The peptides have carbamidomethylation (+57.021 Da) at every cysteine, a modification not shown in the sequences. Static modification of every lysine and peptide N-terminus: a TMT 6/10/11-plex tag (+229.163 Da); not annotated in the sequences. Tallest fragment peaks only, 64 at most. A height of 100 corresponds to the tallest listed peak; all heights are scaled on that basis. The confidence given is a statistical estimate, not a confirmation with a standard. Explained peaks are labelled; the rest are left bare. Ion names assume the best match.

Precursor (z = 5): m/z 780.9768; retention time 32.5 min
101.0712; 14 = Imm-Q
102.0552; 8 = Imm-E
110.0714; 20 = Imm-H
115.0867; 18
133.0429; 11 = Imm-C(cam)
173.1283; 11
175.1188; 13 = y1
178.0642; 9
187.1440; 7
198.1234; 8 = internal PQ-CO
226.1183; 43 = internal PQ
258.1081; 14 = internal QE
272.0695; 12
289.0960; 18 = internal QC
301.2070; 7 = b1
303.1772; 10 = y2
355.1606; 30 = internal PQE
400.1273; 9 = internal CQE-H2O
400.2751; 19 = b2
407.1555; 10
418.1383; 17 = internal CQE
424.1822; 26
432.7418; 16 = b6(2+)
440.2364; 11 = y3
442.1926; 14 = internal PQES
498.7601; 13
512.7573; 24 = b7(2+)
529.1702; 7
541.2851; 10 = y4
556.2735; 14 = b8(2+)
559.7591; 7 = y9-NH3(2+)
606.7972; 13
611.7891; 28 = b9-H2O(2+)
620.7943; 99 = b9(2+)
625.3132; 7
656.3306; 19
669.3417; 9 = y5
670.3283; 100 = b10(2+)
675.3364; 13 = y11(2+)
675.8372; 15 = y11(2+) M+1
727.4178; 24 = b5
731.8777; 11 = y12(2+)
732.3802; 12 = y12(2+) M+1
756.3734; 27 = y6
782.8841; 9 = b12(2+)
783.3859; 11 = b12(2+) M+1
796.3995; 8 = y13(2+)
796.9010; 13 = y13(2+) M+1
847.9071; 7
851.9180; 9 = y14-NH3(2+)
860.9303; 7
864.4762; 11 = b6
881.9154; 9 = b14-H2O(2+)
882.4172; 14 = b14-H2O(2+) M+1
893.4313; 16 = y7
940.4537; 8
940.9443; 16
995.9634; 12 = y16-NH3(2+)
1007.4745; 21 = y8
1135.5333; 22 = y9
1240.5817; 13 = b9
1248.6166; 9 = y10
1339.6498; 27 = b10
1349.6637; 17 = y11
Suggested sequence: AVPTEHCSEVPQESLQCQEITIQNHSQTHQR [99%]
Molecular formula: C158[13C]4H259N50[15N]O57S2; Calculated monoisotopic mass: 3899.8482 Da; Mass error: -0.1 ppm; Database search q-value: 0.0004; Residues whose order the peaks leave open: P3-E5, P11-Q12, E13-Q18

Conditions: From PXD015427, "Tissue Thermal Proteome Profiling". Species sampled: Rattus norvegicus. Peptides were generated by digestion with trypsin. Acquired on Q Exactive with HCD.